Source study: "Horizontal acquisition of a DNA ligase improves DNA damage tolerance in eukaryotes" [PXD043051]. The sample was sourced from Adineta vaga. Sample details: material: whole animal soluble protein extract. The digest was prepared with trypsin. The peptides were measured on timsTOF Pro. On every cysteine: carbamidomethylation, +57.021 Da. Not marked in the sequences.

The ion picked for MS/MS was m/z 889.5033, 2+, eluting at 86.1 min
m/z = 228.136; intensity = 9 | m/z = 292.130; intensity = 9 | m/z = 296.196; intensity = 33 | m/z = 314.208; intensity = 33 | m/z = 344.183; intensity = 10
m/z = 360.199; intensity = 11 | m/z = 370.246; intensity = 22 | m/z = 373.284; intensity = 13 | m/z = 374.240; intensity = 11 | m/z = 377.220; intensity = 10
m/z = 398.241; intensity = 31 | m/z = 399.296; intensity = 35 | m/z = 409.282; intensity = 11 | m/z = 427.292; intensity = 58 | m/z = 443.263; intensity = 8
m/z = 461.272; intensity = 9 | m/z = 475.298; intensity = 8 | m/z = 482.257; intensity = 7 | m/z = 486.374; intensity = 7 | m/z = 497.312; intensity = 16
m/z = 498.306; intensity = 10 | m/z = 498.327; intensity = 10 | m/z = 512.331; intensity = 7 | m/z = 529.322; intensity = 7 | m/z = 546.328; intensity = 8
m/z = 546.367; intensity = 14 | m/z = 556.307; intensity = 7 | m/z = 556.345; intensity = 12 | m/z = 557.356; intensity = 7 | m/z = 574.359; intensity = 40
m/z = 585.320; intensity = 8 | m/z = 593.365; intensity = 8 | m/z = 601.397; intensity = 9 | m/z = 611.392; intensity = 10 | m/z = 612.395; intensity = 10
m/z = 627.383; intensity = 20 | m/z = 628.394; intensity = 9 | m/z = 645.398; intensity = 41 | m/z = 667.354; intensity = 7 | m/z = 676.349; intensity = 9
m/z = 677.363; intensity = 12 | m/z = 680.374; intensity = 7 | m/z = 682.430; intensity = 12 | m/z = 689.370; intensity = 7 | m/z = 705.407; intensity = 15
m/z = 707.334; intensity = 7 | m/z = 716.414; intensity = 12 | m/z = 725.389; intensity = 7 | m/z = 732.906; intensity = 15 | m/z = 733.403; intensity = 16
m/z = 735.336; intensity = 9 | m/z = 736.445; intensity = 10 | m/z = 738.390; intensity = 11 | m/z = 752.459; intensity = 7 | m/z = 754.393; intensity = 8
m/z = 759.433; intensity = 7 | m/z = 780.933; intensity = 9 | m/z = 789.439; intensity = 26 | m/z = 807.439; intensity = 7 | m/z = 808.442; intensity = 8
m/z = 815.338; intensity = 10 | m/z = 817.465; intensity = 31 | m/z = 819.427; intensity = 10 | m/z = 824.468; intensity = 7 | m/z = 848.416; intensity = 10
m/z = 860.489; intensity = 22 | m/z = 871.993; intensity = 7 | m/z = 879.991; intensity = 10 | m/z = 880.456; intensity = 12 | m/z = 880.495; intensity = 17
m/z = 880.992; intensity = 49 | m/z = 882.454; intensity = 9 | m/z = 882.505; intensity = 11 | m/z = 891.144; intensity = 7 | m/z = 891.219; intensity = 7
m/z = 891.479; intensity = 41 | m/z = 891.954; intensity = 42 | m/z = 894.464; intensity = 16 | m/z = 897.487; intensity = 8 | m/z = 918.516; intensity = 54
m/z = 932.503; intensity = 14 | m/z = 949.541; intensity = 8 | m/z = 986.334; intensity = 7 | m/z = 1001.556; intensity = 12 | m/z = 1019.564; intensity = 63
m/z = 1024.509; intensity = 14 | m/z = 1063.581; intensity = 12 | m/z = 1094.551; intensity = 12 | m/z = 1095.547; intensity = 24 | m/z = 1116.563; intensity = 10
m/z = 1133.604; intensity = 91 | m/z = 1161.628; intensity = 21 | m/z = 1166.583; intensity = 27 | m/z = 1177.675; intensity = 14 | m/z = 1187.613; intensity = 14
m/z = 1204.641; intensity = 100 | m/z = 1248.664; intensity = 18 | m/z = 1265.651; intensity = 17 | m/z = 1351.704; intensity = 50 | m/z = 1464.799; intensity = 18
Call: VTLLFANTTTDDILLK
Confidence: near certain
Calculated mass: 1776.9873 Da
Intensity explained: 55%
Bond coverage: 12 of 15
Precursor neutral mass: 1776.992 Da
Matched peaks: 373.284: y3 +LLK, 486.374: y4 +I, 601.397: y5 +D, 716.414: y6 +D, 817.465: y7 +T, 918.516: y8 +T, 1019.564: y9 +T, 1133.604: y10 +N, 1204.641: y11 +A, 1351.704: y12 +F, 676.349: y12^2+, 1464.799: y13 +L, 732.906: y13^2+, 789.439: y14^2+ +L, 314.208: b3 +VTL, 427.292: b4 +L, 574.359: b5 +F, 645.398: b6 +A, 759.433: b7 +N, 860.489: b8 +T, 1001.556: y9-H2O, 1116.563: y10-NH3, 1187.613: y11-NH3, 667.354: y12-H2O^2+, 780.933: y14-NH3^2+, 296.196: b3-H2O, 409.282: b4-H2O, 556.345: b5-H2O, 627.383: b6-H2O, 399.296: a4, 546.367: a5, 880.495: prec-H2O^2+, 880.992: prec-NH3^2+, 733.403: y13^2+ M+1